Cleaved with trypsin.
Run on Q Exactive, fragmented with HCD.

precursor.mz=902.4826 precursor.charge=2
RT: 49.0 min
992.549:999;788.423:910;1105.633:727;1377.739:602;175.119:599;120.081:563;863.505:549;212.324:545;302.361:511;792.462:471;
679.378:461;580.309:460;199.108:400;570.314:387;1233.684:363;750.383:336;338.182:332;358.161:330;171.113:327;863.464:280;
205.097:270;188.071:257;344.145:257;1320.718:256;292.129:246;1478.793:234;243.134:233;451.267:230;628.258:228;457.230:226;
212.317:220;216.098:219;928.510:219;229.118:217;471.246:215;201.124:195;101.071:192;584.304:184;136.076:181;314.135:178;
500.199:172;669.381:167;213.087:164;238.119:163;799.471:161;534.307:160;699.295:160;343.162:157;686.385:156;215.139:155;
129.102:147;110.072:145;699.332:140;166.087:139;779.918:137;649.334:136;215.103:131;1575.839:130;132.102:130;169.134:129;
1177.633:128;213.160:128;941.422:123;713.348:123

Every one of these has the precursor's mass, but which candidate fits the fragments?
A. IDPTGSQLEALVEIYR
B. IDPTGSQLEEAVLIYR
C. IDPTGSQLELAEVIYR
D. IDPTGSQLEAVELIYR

A

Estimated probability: 99%
Peak labels:
175.119	y1
338.182	y2
451.267	y3
580.309	y4
679.378	y5
792.462	y6
863.505	y7
992.549	y8
1105.633	y9
1233.684	y10
1320.718	y11
1377.739	y12
1478.793	y13
1575.839	y14
788.423	y14++
229.118	b2
699.332	b7
201.124	a2
171.113	internal PT-CO
199.108	internal PT
213.087	internal DP
213.160	internal LV
215.139	internal LE-CO
216.098	internal SQ
243.134	internal LE
314.135	internal DPT
343.162	internal PTGS
584.304	internal PTGSQL
101.071	Imm-Q
136.076	Imm-Y